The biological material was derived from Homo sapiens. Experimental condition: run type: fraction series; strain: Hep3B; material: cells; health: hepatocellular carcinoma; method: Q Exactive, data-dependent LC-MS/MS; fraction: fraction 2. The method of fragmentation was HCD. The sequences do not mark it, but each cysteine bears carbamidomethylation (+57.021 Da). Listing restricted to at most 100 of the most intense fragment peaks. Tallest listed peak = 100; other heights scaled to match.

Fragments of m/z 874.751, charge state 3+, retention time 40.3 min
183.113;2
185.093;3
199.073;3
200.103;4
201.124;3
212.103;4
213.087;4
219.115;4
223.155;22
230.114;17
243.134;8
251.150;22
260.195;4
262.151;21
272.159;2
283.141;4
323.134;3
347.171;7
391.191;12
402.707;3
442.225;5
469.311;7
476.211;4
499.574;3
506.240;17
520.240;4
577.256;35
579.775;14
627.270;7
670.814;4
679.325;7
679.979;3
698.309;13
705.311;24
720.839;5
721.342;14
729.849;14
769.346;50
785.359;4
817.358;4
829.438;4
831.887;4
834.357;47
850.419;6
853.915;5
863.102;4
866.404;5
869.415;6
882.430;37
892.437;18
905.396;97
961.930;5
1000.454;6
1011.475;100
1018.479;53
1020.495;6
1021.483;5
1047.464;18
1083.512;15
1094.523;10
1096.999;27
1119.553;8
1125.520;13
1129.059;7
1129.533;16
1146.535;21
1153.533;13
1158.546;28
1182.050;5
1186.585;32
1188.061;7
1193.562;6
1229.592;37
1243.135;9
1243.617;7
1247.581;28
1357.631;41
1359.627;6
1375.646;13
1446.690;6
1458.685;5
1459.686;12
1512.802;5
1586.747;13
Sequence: QRETEAALEFAQTQLAEQGEESR as its M+1 isotope (prob. 45%); or Q(deam)RETEAALEFAQTQLAEQGEESR (prob. 45%)
The extra dalton could be deamidation or an isotope peak.
Measured neutral mass: 2621.231 Da (M+1 peak)
Fragment ions, taking the likeliest candidate: 1011.48 b9-NH3, 905.40 y8, 1018.48 y9, 769.35 b7-NH3, 834.36 y7, 1357.63 b12-NH3, 1229.59 b11-NH3, 882.43 b8-NH3, 577.26 y5, 1158.55 b10-NH3, 1247.58 y11, 705.31 y6, 1146.54 y10, 262.15 y2, 506.24 b9-NH3^2, 230.11 internal QT, 579.78 b10-NH3^2, 729.85 b13-NH3^2, 1375.65 y12, 698.31 b6-NH3, 1586.75 b14-NH3, 1459.69 b13-NH3 isotope, 391.19 y3, 243.13 internal LE, 627.27 b5-NH3, 347.17 internal FAQ, 679.33 b12-NH3^2, 850.42 b15-NH3^2, 1446.69 y13, 1000.45 y9-H2O, 1458.69 b13-NH3, 520.24 y4, 212.10 internal QT-H2O, 200.10 internal AQ, 219.12 internal FA, 476.21 internal EFAQ